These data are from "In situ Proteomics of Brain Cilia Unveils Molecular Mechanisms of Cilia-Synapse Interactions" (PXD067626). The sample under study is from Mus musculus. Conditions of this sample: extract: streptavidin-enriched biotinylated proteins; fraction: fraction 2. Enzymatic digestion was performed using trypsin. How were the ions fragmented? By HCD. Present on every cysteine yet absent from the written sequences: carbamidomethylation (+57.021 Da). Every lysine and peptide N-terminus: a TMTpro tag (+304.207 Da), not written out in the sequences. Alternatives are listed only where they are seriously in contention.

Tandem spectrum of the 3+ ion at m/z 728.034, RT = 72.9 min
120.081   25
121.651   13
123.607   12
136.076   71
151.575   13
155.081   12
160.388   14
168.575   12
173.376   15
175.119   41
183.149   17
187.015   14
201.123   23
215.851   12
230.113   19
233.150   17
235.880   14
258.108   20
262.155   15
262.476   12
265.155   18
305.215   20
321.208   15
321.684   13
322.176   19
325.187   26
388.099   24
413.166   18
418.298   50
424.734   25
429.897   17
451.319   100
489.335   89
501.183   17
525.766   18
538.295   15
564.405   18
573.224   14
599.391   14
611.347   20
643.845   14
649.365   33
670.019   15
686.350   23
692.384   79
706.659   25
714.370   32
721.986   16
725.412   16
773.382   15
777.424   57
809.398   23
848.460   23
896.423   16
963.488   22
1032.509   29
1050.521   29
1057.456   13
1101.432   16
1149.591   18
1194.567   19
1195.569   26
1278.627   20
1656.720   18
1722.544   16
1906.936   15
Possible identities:
1. LACQADSVEQVDDTILT, 0.99
Mods: only the fixed ones
Chemical formula: C85[13C]7H153N21[15N]2O35S
Calculated mass: 2181.0796 Da
Explained intensity: 26%
Cleavages seen: 10 of 16
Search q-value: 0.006
Source protein: Stalled ribosome sensor GCN1 (Gcn1, E9PVA8)
Organism: Mus musculus
Measured neutral mass: 2181.080 Da
Order not fixed by the main ion series: Q10-I15, L16-T17
Ion assignments: 489.335 -> b2, 777.424 -> b4, 418.298 -> b1, 649.365 -> b3, 1032.509 -> b7-H2O, 1050.521 -> b7, 848.460 -> b5, 963.488 -> b6, 1278.627 -> b9, 305.215 -> intact tag, 1149.591 -> b8, 233.150 -> y2